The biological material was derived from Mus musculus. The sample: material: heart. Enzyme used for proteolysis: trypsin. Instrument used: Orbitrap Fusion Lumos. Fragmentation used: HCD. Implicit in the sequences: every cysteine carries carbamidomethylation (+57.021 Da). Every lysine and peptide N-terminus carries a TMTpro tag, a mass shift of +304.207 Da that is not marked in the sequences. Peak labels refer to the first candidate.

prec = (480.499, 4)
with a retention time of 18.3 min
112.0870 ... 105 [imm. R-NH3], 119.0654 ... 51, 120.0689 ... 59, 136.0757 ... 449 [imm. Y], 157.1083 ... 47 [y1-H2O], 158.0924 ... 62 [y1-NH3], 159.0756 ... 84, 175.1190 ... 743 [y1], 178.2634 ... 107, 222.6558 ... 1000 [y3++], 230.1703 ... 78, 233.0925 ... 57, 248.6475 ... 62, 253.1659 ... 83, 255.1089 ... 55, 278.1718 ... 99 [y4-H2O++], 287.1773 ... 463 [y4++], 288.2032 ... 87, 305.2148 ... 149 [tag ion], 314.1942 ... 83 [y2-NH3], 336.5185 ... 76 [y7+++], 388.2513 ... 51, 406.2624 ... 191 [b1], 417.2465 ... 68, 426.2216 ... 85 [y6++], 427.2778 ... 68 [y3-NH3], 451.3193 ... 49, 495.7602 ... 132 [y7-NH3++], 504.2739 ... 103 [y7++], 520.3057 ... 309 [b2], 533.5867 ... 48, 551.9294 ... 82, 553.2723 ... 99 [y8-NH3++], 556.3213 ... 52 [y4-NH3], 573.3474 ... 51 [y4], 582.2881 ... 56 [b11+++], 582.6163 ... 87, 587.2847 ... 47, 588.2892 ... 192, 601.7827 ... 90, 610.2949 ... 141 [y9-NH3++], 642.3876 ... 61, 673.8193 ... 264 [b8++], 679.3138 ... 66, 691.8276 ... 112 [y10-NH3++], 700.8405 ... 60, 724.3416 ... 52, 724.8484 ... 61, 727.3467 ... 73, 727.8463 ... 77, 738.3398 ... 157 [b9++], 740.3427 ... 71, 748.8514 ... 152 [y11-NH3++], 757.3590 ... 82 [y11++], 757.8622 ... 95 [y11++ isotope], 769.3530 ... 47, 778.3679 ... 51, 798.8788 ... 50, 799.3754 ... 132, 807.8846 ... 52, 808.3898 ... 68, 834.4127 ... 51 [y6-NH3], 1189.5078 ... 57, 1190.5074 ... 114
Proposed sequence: TNYNDRYDEIRR 99%
Modifications: only the fixed ones | Share of listed intensity explained: 68% | Bonds covered: 7 of 11 | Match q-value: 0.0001 | Protein's organism: Mus musculus | Measured neutral mass: 1917.967 Da